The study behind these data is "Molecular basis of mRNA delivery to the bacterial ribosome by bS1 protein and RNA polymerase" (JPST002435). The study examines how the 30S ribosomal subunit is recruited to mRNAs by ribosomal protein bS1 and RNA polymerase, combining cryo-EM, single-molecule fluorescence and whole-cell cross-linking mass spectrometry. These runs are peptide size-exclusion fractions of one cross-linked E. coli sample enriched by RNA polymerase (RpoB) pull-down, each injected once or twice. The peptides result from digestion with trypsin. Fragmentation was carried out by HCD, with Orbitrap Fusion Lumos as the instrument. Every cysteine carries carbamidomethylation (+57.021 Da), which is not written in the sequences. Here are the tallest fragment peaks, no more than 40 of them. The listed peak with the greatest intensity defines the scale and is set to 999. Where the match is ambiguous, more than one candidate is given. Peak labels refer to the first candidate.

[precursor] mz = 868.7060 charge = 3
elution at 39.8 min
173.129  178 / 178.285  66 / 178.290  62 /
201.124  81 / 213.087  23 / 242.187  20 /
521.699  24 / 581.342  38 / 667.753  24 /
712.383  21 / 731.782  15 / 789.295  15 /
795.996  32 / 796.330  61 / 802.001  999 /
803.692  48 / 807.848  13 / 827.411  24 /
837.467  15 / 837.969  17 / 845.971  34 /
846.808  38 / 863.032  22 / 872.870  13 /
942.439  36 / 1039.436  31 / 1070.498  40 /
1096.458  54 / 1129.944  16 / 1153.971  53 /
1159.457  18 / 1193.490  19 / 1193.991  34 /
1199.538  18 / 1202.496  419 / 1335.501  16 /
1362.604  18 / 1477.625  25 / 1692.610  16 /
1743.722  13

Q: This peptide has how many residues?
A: 23 amino acid residues.

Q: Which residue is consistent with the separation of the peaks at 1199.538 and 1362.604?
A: The spacing of 163.066 matches tyrosine (Y), whose residue mass is 163.063.

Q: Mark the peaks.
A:
| m/z | ion |
|---|---|
| 173.129 | a2+ |
| 201.124 | b2+ |
| 213.087 | int(PD) |
| 242.187 | y2-H2O+ |
| 581.342 | y5+ |
| 712.383 | y6+ |
| 802.001 | y21+++ |
| 807.848 | y14++ |
| 827.411 | y7+ |
| 863.032 | precursor-NH3+++ |
| 942.439 | y8+ |
| 1039.436 | y18++ |
| 1070.498 | y10+ |
| 1096.458 | y19++ |
| 1153.971 | y20++ |
| 1193.490 | y21-H2O++ |
| 1193.991 | y21-NH3++ |
| 1199.538 | y11+ |
| 1202.496 | y21++ |
| 1362.604 | y12+ |
| 1477.625 | y13+ |
| 1743.722 | y15+ |

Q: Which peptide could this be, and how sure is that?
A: TVPDNGNYEHDYEGADDMPSHIK [very high]